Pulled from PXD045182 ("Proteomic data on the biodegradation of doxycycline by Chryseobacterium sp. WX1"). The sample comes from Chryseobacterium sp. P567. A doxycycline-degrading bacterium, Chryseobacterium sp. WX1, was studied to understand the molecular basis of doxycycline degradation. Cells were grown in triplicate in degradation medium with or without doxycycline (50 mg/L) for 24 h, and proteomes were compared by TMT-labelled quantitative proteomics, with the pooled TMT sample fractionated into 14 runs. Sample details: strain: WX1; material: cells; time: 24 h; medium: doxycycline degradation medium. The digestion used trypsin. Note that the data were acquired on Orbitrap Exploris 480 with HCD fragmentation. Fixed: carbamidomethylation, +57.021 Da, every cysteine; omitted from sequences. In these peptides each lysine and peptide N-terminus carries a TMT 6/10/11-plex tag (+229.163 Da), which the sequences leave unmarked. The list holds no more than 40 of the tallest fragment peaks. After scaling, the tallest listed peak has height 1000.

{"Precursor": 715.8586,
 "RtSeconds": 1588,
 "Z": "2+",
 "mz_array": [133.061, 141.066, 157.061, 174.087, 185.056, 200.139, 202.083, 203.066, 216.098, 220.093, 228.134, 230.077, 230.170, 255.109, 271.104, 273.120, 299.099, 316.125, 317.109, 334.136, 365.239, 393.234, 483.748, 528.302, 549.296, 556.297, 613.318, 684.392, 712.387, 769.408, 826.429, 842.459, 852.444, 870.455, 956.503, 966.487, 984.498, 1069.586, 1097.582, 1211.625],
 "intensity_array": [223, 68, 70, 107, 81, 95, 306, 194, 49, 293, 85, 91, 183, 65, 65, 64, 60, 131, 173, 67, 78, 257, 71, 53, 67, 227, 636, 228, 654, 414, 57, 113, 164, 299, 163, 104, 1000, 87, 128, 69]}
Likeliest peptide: YYGVGTNINSN
Match confidence: very high, 99%
Precursor mass error: -1.0 ppm | Share of listed intensity explained: 90% | Bonds covered: 10 of 10 | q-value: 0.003 | Termini: one end was not made by the enzyme | Residues the ladder does not order: none
Ion assignments: y1 (133.06), int NI-28 (200.14), y2-18 (202.08), y2-17 (203.07), int TN (216.10), y2 (220.09), int NI (228.13), tag ion (230.17), int GTN-18 (255.11), int GTN (273.12), y3-18 (316.13), y3-17 (317.11), y3 (334.14), a1 (365.24), b1 (393.23), a2 (528.30), b2 (556.30), b3 (613.32), a4 (684.39), b4 (712.39), b5 (769.41), a6 (842.46), b6-18 (852.44), b6 (870.46), a7 (956.50), b7-18 (966.49), b7 (984.50), a8 (1069.59), b8 (1097.58), b9 (1211.63)